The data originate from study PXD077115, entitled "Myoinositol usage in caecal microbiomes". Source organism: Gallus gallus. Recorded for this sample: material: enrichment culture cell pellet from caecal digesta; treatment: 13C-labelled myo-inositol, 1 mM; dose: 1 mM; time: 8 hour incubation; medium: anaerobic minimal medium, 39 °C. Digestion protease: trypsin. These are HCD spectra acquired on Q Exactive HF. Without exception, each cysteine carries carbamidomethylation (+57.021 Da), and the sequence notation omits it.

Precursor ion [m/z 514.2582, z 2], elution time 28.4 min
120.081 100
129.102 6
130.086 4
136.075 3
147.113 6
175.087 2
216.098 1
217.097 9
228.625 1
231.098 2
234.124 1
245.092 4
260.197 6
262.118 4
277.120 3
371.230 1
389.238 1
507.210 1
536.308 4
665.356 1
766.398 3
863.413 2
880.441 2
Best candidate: FNTEFELK, 0.99
PTMs: none; Precursor error: -0.4 ppm; Matched intensity: 92%; Bond coverage: 7 of 7; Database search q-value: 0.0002; Precursor neutral mass: 1026.502 Da
Ions assigned: 147.113 is y1, 260.197 is y2, 389.238 is y3, 536.308 is y4, 665.356 is y5, 766.398 is y6, 880.441 is y7, 262.118 is b2, 129.102 is y1-H2O, 130.086 is y1-NH3, 371.230 is y3-H2O, 863.413 is y7-NH3, 245.092 is b2-NH3, 234.124 is a2, 216.098 is int. NT, 231.098 is int. TE, 277.120 is int. EF, 507.210 is int. TEFE, 120.081 is F immonium